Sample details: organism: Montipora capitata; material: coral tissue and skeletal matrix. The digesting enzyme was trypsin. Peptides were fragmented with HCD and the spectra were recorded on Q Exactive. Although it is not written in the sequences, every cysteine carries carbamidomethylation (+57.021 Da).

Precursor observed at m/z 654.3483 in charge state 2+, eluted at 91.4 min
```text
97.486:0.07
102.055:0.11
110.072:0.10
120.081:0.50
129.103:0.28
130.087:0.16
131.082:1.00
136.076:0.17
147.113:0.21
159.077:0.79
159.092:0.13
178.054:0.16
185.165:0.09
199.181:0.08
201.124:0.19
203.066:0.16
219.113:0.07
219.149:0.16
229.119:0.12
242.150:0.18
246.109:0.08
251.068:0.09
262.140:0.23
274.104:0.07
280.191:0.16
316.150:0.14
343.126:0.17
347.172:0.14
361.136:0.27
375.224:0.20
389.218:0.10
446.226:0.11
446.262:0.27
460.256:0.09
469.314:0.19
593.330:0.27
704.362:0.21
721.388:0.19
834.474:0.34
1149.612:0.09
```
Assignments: [(120.081, "immonium F"), (129.103, "y1-H2O"), (130.087, "y1-NH3"), (131.082, "a2"), (147.113, "y1"), (159.077, "b2"), (201.124, "int. DI-CO"), (203.066, "int. SD"), (219.113, "int. FA"), (229.119, "int. DI"), (242.150, "int. IQ"), (246.109, "b3"), (262.140, "y2"), (274.104, "int. ASD"), (316.150, "int. SDI"), (343.126, "b4-H2O"), (347.172, "int. QFA"), (361.136, "b4"), (375.224, "y3"), (389.218, "int. IQF"), (446.262, "y4"), (460.256, "int. IQFA"), (593.330, "y5"), (704.362, "y6-NH3"), (721.388, "y6"), (834.474, "y7"), (1149.612, "y10")]
Match: SASDIIQFALDK
Probability correct: 0.99
Matched intensity: 80%
Backbone bonds with an ion: 10 of 11
Measured neutral mass: 1306.682 Da
Order not fixed by the main ion series: S1-A2